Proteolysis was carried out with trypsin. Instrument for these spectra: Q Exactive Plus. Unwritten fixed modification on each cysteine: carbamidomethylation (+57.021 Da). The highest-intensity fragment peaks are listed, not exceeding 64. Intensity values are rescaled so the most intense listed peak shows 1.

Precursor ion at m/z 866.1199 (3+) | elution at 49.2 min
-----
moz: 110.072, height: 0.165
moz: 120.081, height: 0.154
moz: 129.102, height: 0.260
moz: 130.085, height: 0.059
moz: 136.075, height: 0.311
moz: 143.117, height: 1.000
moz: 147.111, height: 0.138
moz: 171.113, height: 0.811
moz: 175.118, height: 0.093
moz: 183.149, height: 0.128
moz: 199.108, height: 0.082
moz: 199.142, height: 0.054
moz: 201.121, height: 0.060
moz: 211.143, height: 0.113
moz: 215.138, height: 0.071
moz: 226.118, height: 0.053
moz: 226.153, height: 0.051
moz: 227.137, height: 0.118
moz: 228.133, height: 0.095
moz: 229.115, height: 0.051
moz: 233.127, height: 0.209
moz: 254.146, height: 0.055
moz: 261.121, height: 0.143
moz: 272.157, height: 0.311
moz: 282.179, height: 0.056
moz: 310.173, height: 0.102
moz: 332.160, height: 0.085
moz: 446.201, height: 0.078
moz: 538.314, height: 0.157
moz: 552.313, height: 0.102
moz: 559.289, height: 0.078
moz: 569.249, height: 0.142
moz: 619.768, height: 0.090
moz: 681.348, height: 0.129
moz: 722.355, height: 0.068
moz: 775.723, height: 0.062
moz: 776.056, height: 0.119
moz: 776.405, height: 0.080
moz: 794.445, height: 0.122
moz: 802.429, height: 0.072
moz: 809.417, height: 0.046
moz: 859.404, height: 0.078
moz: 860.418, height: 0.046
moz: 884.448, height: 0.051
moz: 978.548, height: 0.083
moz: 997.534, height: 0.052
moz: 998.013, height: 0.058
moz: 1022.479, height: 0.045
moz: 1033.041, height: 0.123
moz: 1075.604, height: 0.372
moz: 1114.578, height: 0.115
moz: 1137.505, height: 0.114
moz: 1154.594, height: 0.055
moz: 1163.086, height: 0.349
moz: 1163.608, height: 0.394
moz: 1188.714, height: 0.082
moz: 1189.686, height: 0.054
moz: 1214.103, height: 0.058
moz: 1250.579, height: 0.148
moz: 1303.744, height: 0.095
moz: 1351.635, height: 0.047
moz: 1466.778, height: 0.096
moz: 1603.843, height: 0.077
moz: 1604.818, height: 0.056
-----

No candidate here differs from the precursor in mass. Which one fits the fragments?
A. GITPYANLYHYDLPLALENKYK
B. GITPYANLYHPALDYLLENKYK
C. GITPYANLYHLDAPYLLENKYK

A, that is, GITPYANLYHYDLPLALENKYK.

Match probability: 0.99
Annotated peaks: 147.111 = y1; 310.173 = y2; 552.313 = y4; 681.348 = y5; 794.445 = y6; 978.548 = y8; 1075.604 = y9; 538.314 = y9²⁺; 1188.714 = y10; 1303.744 = y11; 1466.778 = y12; 1603.843 = y13; 802.429 = y13²⁺; 997.534 = y16²⁺; 1033.041 = y17²⁺; 1114.578 = y18²⁺; 1163.086 = y19²⁺; 809.417 = y20³⁺; 171.113 = b2; 272.157 = b3; 129.102 = y1-H2O; 130.085 = y1-NH3; 1154.594 = y19-NH3²⁺; 254.146 = b3-H2O; 143.117 = a2; 183.149 = internal LP-CO; 199.108 = internal TP; 211.143 = internal LP; 215.138 = internal IT; 228.133 = internal NL; 233.127 = internal PY-CO; 261.121 = internal PY; 282.179 = internal PLA; 332.160 = internal PYA; 446.201 = internal PYAN; 559.289 = internal PYANL; 110.072 = imm(H); 136.075 = imm(Y)